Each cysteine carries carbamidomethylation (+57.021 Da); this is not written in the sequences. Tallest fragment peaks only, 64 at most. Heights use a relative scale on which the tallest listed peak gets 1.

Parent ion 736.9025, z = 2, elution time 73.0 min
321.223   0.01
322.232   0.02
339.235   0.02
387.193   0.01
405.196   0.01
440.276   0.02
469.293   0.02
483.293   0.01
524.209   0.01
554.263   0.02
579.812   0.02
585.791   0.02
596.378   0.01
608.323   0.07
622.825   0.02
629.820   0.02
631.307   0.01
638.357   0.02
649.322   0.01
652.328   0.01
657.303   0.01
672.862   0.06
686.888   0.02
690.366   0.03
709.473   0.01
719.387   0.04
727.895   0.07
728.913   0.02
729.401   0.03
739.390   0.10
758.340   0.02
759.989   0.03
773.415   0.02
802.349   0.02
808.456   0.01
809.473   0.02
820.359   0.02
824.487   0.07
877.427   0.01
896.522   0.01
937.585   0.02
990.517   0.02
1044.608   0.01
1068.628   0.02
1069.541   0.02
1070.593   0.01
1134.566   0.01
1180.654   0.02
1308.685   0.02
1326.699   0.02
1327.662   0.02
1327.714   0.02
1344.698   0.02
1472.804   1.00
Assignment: KPLGSILDLMEEK
Estimated probability: 0.99
Modified residues: none
Monoisotopic mass: 1471.7956 Da
Mass error: -3.5 ppm
Matched intensity: 68%
Cleavages seen: 9 of 12
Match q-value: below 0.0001
Protein: CarboxypepD_reg-like domain-containing protein (SAMN05444388_102348, A0A1M5J1J0)
Protein positions: 41-53
Organism: Flavobacterium johnsoniae
Observed mass: 1471.790 Da
Identified fragments:
y(3) 405.196
y(5) 649.322
y(7) 877.427
y(8) 990.517
y(10) 1134.566
y(12) 1344.698
y(12)^2 672.862
b(3) 339.235
b(5) 483.293
b(6) 596.378
b(7) 709.473
b(8) 824.487
b(9) 937.585
b(9)^2 469.293
b(10) 1068.628
b(12) 1326.699
y(3)-H2O 387.193
y(5)-H2O 631.307
y(12)-NH3 1327.662
b(3)-H2O 321.223
b(12)-H2O 1308.685
parent-H2O^2 727.895
parent 1472.804

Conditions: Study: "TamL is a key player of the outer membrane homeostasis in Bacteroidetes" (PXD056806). The origin of the sample is Flavobacterium johnsoniae. Sample details: medium: CYE medium. Digested with trypsin. MS/MS acquired on timsTOF Pro.